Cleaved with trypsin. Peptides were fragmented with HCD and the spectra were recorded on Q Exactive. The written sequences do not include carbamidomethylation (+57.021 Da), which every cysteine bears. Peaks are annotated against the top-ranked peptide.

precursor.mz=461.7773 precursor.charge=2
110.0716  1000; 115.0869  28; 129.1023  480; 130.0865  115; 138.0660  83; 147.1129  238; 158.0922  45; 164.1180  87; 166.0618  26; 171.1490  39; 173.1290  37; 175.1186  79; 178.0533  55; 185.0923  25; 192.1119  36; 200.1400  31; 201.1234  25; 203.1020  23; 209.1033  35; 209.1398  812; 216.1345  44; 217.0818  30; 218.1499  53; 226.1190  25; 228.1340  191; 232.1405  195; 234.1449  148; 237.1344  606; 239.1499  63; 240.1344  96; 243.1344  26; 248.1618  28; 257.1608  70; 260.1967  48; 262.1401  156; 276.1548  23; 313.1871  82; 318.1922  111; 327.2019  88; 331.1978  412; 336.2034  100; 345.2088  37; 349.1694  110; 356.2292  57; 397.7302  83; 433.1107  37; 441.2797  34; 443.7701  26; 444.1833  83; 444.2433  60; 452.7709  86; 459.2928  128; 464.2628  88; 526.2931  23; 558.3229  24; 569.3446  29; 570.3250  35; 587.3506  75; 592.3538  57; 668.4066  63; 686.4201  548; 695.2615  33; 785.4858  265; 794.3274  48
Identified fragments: 110.0716 imm H, 129.1023 y(1)-H2O, 130.0865 y(1)-NH3, 147.1129 y(1), 185.0923 internal PS, 200.1400 internal VQ-CO, 209.1398 a(2), 216.1345 y(2)-H2O, 228.1340 internal VQ, 234.1449 y(2), 237.1344 b(2), 257.1608 internal QK, 313.1871 y(3)-H2O, 318.1922 b(3)-H2O, 327.2019 internal VVQ, 331.1978 y(3), 336.2034 b(3), 345.2088 b(6)^2+, 356.2292 internal VQK, 441.2797 y(4)-H2O, 452.7709 prec-H2O^2+, 459.2928 y(4), 464.2628 b(4), 569.3446 y(5)-H2O, 570.3250 y(5)-NH3, 587.3506 y(5), 592.3538 b(5), 668.4066 y(6)-H2O, 686.4201 y(6), 785.4858 y(7)
Best hit: HVVQKPSK
Confidence: high
Modifications: none
Molecular formula: C41H71N13O11
Monoisotopic mass: 921.5396 Da
Matched intensity: 76%
Bonds covered: 7 of 7
Neutral mass: 921.540 Da
Residues the ladder does not order: none